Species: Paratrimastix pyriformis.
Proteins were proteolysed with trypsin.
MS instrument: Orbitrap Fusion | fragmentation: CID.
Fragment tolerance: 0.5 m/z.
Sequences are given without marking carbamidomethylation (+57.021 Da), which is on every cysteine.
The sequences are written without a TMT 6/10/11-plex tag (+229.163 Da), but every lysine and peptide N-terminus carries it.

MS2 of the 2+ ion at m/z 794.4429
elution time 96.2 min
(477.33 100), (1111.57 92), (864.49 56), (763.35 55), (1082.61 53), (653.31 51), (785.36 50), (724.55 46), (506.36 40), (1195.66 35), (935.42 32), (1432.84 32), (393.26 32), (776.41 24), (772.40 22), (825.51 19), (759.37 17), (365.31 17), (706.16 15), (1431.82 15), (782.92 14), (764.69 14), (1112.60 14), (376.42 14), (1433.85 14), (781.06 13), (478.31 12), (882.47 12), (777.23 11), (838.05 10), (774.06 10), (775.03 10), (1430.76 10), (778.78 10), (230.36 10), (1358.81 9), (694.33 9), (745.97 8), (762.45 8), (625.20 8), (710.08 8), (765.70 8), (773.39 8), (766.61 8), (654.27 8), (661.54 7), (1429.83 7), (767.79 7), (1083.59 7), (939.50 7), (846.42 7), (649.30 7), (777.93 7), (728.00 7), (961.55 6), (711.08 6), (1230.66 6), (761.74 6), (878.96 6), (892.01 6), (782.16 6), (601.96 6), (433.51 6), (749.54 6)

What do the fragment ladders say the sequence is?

The precursor ion (m/z 794.4429, charge 2+) has a neutral mass of 1586.871 Da.

The y-ion series, read from the C-terminus, with a start of 19.018 (water plus a proton):
y1 376.42: +357.40 = K(+229.16)
y2 477.33: +100.91 = T
y4 649.30: +171.97 = perhaps A + T, or D + G (order unknown)
y(n) 763.35: +114.05 = possibly N, or G + G
y(n) 864.49: +101.14 = T
y(n) 935.42: +70.93 = A
y(n) 1082.61: +147.19 = F
y(n) 1195.66: +113.05 = L/I
Delta (MH+ - last y): 392.22 = Y with the terminal +229.16

The b ions, taken from the N-terminus, build up from a proton (1.007):
b1 393.26: +392.25 = Y with the terminal +229.16
b2 506.36: +113.10 = L/I
b3 653.31: +146.95 = F
b4 724.55: +71.24 = A
b5 825.51: +100.96 = T
b6 882.47: +56.96 = G
b7 939.50: +57.03 = G
b9 1111.57: +172.07 = perhaps A + T, or D + G (order unknown)
From the last b ion to the whole peptide (MH+ - H2O): 458.30 = perhaps K(+229.16) + T (order unknown)

The steps fix YLFATGG<gap 172.07>TK, where a mass stands for residues that they leave open. L stands for leucine or isoleucine, which have the same mass.

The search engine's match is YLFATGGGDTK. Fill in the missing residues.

- GD: calculated 172.048, observed 172.07
Its calculated mass is 1586.871 Da, and the precursor gives 1586.871.

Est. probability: 0.99
Interpreted peaks:
m/z 365.31: a1
m/z 376.42: y1
m/z 393.26: b1
m/z 477.33: y2
m/z 506.36: b2
m/z 649.30: y4
m/z 653.31: b3
m/z 654.27: b3 isotope
m/z 724.55: b4
m/z 763.35: y6
m/z 785.36: parent-H2O++
m/z 825.51: b5
m/z 846.42: y7-H2O
m/z 864.49: y7
m/z 882.47: b6
m/z 935.42: y8
m/z 939.50: b7
m/z 1082.61: y9
m/z 1111.57: b9
m/z 1112.60: b9 isotope
m/z 1195.66: y10